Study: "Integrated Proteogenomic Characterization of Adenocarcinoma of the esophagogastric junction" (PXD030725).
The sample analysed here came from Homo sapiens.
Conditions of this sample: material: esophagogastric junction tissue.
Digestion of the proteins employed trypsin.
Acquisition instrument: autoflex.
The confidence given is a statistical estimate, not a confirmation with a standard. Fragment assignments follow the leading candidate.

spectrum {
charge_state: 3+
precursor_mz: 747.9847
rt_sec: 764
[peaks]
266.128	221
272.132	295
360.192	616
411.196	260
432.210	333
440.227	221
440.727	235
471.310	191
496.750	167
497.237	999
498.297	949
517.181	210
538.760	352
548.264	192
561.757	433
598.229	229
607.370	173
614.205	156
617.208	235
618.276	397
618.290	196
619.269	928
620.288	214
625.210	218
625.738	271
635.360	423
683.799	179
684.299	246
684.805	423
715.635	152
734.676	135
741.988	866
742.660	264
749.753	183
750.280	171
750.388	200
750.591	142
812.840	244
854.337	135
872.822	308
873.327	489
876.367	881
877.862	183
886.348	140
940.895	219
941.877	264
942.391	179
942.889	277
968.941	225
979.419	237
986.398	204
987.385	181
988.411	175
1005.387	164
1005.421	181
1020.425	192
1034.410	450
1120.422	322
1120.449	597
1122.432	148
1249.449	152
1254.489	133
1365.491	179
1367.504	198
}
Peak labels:
272.132,b2
360.192,y3
497.237,b8++
498.297,b4
561.757,b9++
618.290,y5
619.269,b10++
635.360,b5
683.799,b11++
684.299,b11++ isotope
741.988,parent-H2O+++
750.388,b6
812.840,b13++
872.822,y14++
873.327,y14++ isotope
876.367,y7
941.877,b15++
987.385,y8-H2O
1005.421,y8
1034.410,b17++
1120.449,y9
Likeliest peptide: RDLIHDQDEDEEEEEGQR (0.99)
Modified residues: none | Monoisotopic mass: 2240.9418 Da | Precursor mass error: -4.2 ppm | Matched intensity: 52% | Neutral mass: 2240.932 Da | Cleavage: one end was not made by the enzyme